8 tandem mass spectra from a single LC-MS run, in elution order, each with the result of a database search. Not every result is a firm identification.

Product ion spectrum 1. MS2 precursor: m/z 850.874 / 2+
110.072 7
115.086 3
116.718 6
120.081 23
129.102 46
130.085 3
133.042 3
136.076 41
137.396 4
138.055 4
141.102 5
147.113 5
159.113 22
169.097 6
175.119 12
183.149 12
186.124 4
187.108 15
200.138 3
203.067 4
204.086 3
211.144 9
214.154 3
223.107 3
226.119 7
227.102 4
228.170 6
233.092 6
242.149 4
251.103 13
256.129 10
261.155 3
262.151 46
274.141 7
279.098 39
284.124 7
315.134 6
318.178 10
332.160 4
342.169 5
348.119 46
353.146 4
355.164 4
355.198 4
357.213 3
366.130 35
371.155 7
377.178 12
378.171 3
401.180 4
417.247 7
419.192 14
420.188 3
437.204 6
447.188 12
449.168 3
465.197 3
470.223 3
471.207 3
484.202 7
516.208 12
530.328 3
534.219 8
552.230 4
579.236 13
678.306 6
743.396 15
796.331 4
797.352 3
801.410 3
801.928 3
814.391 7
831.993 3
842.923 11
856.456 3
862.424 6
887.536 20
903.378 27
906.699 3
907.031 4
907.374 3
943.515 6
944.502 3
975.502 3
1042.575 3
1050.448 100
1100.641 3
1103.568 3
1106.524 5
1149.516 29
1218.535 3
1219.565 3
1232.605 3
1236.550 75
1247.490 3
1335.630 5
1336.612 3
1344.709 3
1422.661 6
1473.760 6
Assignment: YDSVSVFN(-nh3)GAVSDDSR
Match confidence: 70%
Alternatives: none of these [30%]
Fragment ions:
120.081 → imm. F
136.076 → imm. Y
159.113 → internal-SV-CO
169.097 → internal-SV-H2O
175.119 → y1
187.108 → internal-SV
203.067 → internal-DS
251.103 → a2
256.129 → internal-SVS-H2O
262.151 → y2
274.141 → internal-SVS
279.098 → b2
348.119 → b3-H2O
366.130 → b3
377.178 → y3
401.180 → internal-VFN(-nh3)G
437.204 → a4
447.188 → b4-H2O
465.197 → b4
534.219 → b5-H2O
552.230 → b5
579.236 → y5
678.306 → y6
903.378 → y9
1050.448 → y10
1149.516 → y11
1218.535 → y12-H2O
1236.550 → y12
1335.630 → y13
1422.661 → y14

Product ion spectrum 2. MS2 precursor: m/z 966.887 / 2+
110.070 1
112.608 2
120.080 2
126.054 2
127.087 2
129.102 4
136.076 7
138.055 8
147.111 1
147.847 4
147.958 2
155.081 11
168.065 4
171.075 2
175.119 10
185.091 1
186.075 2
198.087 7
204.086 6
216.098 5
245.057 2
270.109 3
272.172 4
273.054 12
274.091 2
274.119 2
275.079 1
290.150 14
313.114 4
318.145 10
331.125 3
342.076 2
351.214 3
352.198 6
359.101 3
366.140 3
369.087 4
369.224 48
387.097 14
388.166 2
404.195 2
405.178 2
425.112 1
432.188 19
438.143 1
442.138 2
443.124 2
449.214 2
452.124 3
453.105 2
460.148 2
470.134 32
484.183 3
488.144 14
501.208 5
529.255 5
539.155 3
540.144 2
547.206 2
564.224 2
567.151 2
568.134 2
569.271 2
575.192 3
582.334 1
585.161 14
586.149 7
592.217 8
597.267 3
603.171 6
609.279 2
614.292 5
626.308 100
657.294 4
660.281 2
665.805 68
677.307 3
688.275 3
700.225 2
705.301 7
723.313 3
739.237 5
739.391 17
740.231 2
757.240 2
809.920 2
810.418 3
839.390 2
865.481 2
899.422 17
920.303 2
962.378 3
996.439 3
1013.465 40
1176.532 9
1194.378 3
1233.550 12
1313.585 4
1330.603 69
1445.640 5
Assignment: C(pyrocam)ENTDPGYNC(cam)LPC(cam)PPR
Match confidence: 75%
Alternatives: none of these [25%]
Fragment ions:
127.087 → internal-PG-CO
136.076 → imm. Y
155.081 → internal-PG
175.119 → y1
198.087 → internal-NT-H2O
216.098 → internal-NT
245.057 → a2
270.109 → internal-DPG
272.172 → y2
273.054 → b2
275.079 → internal-NC(cam)
313.114 → internal-NTD-H2O
318.145 → internal-PGY
331.125 → internal-NTD
351.214 → y3-H2O
352.198 → y3-NH3
359.101 → a3
369.087 → b3-H2O
369.224 → y3
387.097 → b3
388.166 → internal-NC(cam)L
432.188 → internal-PGYN
438.143 → internal-YNC(cam)
460.148 → a4
470.134 → b4-H2O
488.144 → b4
529.255 → y4
585.161 → b5-H2O
586.149 → b5-NH3
592.217 → internal-PGYNC(cam)
603.171 → b5
609.279 → y5-NH3
626.308 → y5
657.294 → y11-NH3++
665.805 → y11++
700.225 → b6
705.301 → internal-PGYNC(cam)L
723.313 → y12++
739.237 → b7-H2O
739.391 → y6
757.240 → b7
899.422 → y7
920.303 → b8
996.439 → y8-NH3
1013.465 → y8
1176.532 → y9
1194.378 → b10
1233.550 → y10
1313.585 → y11-NH3
1330.603 → y11
1445.640 → y12

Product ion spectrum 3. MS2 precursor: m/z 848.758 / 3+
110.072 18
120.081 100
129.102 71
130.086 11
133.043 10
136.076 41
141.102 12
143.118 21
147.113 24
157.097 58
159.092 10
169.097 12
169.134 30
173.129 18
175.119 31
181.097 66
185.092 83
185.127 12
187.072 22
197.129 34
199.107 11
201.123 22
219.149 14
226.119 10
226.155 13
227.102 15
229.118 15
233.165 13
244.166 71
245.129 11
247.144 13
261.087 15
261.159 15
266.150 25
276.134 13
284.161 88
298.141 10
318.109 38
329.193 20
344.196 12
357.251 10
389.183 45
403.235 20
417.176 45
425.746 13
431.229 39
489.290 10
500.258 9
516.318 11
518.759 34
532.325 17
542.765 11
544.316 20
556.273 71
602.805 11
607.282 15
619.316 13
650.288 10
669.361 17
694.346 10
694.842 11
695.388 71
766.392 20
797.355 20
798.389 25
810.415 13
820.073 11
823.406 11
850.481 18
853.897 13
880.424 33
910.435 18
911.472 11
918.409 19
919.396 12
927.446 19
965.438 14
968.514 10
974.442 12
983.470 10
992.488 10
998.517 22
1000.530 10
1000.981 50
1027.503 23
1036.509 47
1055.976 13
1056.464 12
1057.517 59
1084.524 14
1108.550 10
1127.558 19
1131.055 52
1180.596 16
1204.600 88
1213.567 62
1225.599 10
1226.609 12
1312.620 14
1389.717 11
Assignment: SPVFLFED(-h2o)HTGKPAPEDYPLFR
Match confidence: 65%
Alternatives: SPVFLFEDHT(-h2o)GKPAPEDYPLFR [10%]; SPVFLFE(-h2o)DHTGKPAPEDYPLFR [10%]
Fragment ions, taking the likeliest candidate:
110.072 → imm. H
120.081 → imm. F
136.076 → imm. Y
157.097 → a2
175.119 → y1
185.092 → b2
266.150 → b3-H2O
284.161 → b3
298.141 → internal-APE
344.196 → internal-PVF
403.235 → a4
431.229 → b4
516.318 → a5
518.759 → y8++
532.325 → y4
544.316 → b5
602.805 → y10++
695.388 → y5
810.415 → y6
927.446 → y16++
1000.981 → y17++
1036.509 → y8
1057.517 → y18++
1131.055 → y19++
1180.596 → y20++
1204.600 → y10
1389.717 → y12

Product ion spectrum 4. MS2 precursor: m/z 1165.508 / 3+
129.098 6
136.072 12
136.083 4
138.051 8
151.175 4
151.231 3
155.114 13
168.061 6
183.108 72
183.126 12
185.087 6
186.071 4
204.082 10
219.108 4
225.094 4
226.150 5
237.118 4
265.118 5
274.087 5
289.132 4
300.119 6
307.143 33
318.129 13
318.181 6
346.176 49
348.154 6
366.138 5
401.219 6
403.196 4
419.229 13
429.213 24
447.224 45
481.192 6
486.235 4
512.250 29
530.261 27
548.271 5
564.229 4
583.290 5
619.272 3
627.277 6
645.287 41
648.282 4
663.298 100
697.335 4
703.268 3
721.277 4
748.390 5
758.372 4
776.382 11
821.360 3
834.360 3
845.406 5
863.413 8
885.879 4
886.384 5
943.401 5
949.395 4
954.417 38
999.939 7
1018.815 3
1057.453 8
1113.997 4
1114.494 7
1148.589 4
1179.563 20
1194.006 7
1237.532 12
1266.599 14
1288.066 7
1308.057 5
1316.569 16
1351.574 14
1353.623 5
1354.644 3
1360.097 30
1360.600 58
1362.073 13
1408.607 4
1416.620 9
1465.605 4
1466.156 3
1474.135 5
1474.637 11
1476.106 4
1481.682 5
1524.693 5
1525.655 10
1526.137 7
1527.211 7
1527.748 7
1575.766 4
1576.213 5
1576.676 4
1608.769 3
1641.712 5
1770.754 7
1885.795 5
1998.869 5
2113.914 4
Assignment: (+26)-VGYTTDISGTSC(cam)IDLDEC(cam)SQSPKPC(cam)NYIC(cam)K
Match confidence: 90%
Alternatives: n/a
Mods: an acetaldehyde adduct on the N-terminus, carbamidomethylation on C12, carbamidomethylation on C18, carbamidomethylation on C25 and carbamidomethylation on C29; Intensity explained: 60%; Residues the ladder does not order: V1-Y3, S19-Q20, P22-K23, P24-C25, Y27-I28, C29-K30
Fragment ions:
265.118 → internal-YT
289.132 → y2-H2O
300.119 → internal-TTD-H2O
307.143 → y2
318.129 → internal-TTD
318.181 → a3
346.176 → b3
403.196 → y3-NH3
419.229 → a4
429.213 → b4-H2O
447.224 → b4
481.192 → internal-YTTD
530.261 → b5-H2O
548.271 → b5
583.290 → y4
645.287 → b6-H2O
648.282 → internal-PC(cam)NYI
663.298 → b6
697.335 → y5
748.390 → a7
758.372 → b7-H2O
776.382 → b7
821.360 → y13++
845.406 → b8-H2O
863.413 → b8
885.879 → y14++
886.384 → y14++ iso1
943.401 → y15++
954.417 → y7
999.939 → y16++
1057.453 → y17++
1113.997 → y18++
1114.494 → y18++ iso1
1179.563 → y9
1194.006 → y19++
1237.532 → y20++
1266.599 → y10
1288.066 → y21++
1308.057 → y22-NH3++
1316.569 → y22++
1351.574 → y23-NH3++
1416.620 → y24++
1465.605 → y25-NH3++
1474.135 → y25++
1474.637 → y25++ iso1
1481.682 → y12
1641.712 → y13
1770.754 → y14
1885.795 → y15
1998.869 → y16
2113.914 → y17

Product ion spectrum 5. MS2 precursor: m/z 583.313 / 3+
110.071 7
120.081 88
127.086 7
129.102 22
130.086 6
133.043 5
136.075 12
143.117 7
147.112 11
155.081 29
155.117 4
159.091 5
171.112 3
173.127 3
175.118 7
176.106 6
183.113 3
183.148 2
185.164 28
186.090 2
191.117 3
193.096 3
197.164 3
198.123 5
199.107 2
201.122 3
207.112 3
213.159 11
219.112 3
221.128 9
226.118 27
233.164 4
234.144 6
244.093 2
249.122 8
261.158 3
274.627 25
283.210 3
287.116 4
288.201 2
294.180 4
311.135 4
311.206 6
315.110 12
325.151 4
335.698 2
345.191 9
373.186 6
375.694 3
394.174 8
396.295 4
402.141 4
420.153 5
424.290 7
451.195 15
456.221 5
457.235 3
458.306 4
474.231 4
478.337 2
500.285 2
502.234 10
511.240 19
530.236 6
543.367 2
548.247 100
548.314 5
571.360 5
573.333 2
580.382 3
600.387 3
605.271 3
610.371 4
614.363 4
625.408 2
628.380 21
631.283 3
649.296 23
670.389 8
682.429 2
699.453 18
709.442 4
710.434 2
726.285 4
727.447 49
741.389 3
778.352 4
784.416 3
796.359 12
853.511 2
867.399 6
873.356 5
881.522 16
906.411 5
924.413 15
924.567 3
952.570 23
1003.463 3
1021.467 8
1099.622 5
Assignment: (+26)-KGVLFGVPGAFTPGC(cam)SK
Match confidence: 85%
Alternatives: none of these [15%]
Mods: an acetaldehyde adduct on the N-terminus and carbamidomethylation on C15; Intensity explained: 79%; Residues the ladder does not order: G2-V3
Fragment ions:
120.081 → imm. F
127.086 → internal-PG-CO
129.102 → y1-H2O
130.086 → y1-NH3
133.043 → imm. C(cam)
147.112 → y1
155.081 → internal-PG
155.117 → b1
171.112 → internal-TP-CO
185.164 → internal-VL-CO
191.117 → internal-AF-CO
199.107 → internal-TP
213.159 → internal-VL
219.112 → internal-AF
221.128 → internal-FT-CO
226.118 → internal-PGA
233.164 → internal-LF-CO
234.144 → y2
249.122 → internal-FT
261.158 → internal-LF
274.627 → y5++
283.210 → a3
294.180 → b3-NH3
311.206 → b3
315.110 → internal-PGC(cam)
325.151 → y6++
373.186 → internal-PGAF
394.174 → y3
396.295 → a4
402.141 → internal-PGC(cam)S
424.290 → b4
451.195 → y4
474.231 → internal-PGAFT
502.234 → y10-H2O++
511.240 → y10++
530.236 → y5-H2O
543.367 → a5
548.247 → y5
571.360 → b5
600.387 → a6
610.371 → b6-H2O
628.380 → b6
631.283 → y6-H2O
649.296 → y6
699.453 → a7
709.442 → b7-H2O
727.447 → b7
778.352 → y7-H2O
796.359 → y7
867.399 → y8
881.522 → b9
906.411 → y9-H2O
924.413 → y9
1003.463 → y10-H2O
1021.467 → y10
1099.622 → b11

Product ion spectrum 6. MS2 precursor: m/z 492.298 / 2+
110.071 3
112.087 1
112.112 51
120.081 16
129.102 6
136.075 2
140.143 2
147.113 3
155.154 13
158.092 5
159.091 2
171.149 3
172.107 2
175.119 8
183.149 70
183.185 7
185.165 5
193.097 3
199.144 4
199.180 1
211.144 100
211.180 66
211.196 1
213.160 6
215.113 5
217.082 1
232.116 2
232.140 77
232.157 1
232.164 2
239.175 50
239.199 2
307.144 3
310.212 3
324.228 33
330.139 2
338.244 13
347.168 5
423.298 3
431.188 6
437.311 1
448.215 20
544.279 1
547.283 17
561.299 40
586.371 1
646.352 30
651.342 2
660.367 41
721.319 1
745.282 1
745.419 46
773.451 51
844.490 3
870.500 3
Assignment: (+26)-IALVITDGR
Match confidence: 85%
Alternatives: none of these [15%]
Mods: an acetaldehyde adduct on the N-terminus; Intensity explained: 63%; Residues the ladder does not order: none
Fragment ions:
112.087 → imm. R-NH3
112.112 → a1
158.092 → y1-NH3
175.119 → y1
183.149 → a2
185.165 → internal-LV-CO
211.144 → b2
213.160 → internal-LV
215.113 → y2-NH3
217.082 → internal-TD
232.140 → y2
324.228 → b3
330.139 → y3-NH3
347.168 → y3
423.298 → b4
431.188 → y4-NH3
448.215 → y4
561.299 → y5
660.367 → y6
773.451 → y7
844.490 → y8

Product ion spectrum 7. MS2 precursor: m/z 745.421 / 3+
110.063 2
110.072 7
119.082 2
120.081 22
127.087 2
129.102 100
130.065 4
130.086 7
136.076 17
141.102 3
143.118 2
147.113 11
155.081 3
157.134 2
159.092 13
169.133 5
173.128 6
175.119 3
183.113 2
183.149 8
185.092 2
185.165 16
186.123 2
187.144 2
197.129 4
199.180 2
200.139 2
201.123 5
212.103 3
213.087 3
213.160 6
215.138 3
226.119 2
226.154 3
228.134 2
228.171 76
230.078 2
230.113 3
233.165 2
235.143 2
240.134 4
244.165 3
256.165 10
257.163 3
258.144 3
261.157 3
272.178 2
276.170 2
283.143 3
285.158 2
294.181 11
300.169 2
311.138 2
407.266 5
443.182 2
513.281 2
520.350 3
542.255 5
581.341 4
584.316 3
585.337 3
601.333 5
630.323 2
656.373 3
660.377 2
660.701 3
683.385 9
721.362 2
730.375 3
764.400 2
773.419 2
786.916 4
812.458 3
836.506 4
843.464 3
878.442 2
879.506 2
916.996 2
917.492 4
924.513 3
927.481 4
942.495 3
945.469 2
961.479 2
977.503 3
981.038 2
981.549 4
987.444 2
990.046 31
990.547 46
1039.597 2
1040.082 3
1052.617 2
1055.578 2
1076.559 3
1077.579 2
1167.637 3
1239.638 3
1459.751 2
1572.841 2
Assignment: (cam)-VVPVRLDLTEKDYEILFK
Match confidence: 70%
Alternatives: none of these [30%]
Fragment ions:
120.081 → imm. F
129.102 → a1
130.086 → y1-NH3
136.076 → imm. Y
147.113 → y1
169.133 → internal-VP-CO
187.144 → internal-LT-CO
197.129 → internal-VP
215.138 → internal-LT
228.171 → a2
240.134 → internal-EK-H2O
256.165 → b2
258.144 → internal-EK
276.170 → y2-H2O
294.181 → y2
407.266 → y3
520.350 → y4
581.341 → b10-H2O++
812.458 → y6
836.506 → b7
927.481 → y7
981.038 → y16-H2O++
981.549 → y16-H2O++ iso1
990.046 → y16++
990.547 → y16++ iso1
1055.578 → y8

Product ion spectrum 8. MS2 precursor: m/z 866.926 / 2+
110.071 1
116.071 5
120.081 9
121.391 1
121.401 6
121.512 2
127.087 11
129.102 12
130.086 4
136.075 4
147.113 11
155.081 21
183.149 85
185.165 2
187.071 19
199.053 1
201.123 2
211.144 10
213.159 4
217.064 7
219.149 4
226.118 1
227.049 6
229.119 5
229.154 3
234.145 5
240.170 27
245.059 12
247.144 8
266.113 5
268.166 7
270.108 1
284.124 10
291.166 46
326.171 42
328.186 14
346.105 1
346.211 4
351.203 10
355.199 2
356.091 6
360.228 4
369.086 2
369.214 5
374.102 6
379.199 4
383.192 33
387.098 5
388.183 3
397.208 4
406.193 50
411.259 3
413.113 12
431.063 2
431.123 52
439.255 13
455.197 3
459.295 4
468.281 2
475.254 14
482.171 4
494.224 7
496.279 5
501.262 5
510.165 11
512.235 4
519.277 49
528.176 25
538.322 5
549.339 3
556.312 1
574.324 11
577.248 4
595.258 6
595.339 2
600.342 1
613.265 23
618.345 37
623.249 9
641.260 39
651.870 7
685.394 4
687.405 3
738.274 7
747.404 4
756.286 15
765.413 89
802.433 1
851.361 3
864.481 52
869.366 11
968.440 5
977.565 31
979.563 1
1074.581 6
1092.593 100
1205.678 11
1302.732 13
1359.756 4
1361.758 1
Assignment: C(pyrocam)TEGPIDLVFVIDGSK
Match confidence: 75%
Alternatives: none of these [25%]
Fragment ions:
120.081 → imm. F
127.087 → internal-GP-CO
129.102 → y1-H2O
130.086 → y1-NH3
147.113 → y1
155.081 → internal-GP
183.149 → internal-PI-CO
185.165 → internal-LV-CO
187.071 → internal-EG
201.123 → internal-ID-CO
211.144 → internal-PI
213.159 → internal-LV
217.064 → a2
219.149 → internal-VF-CO
227.049 → b2-H2O
229.119 → internal-ID
234.145 → y2
245.059 → b2
247.144 → internal-VF
266.113 → internal-EGP-H2O
268.166 → internal-GPI
284.124 → internal-EGP
291.166 → y3
326.171 → internal-PID
328.186 → internal-DLV
346.105 → a3
346.211 → internal-VFV
356.091 → b3-H2O
360.228 → internal-LVF
374.102 → b3
383.192 → internal-GPID
388.183 → y4-H2O
397.208 → internal-EGPI
406.193 → y4
413.113 → b4-H2O
431.123 → b4
439.255 → internal-PIDL
459.295 → internal-LVFV
475.254 → internal-DLVF
501.262 → y5-H2O
510.165 → b5-H2O
519.277 → y5
528.176 → b5
538.322 → internal-PIDLV
613.265 → a6
618.345 → y6
623.249 → b6-H2O
641.260 → b6
651.870 → y12++
685.394 → internal-PIDLVF
738.274 → b7-H2O
747.404 → y7-H2O
756.286 → b7
765.413 → y7
851.361 → b8-H2O
864.481 → y8
869.366 → b8
968.440 → b9
977.565 → y9
1074.581 → y10-H2O
1092.593 → y10
1205.678 → y11
1302.732 → y12
1359.756 → y13

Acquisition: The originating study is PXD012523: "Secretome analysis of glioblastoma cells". The sample under study is from Homo sapiens. The study asks which proteins glioblastoma cells secrete under hypoxia in a PERK-dependent way. Conditioned serum-free media from LN308 cells were collected after 72 h under hypoxia or normoxia, with or without the PERK inhibitor GSK2606414, and analysed by label-free shotgun proteomics. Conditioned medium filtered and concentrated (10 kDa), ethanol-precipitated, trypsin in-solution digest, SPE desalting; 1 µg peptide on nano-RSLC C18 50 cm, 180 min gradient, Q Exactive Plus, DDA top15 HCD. Protease: trypsin. Spectra were acquired by HCD fragmentation.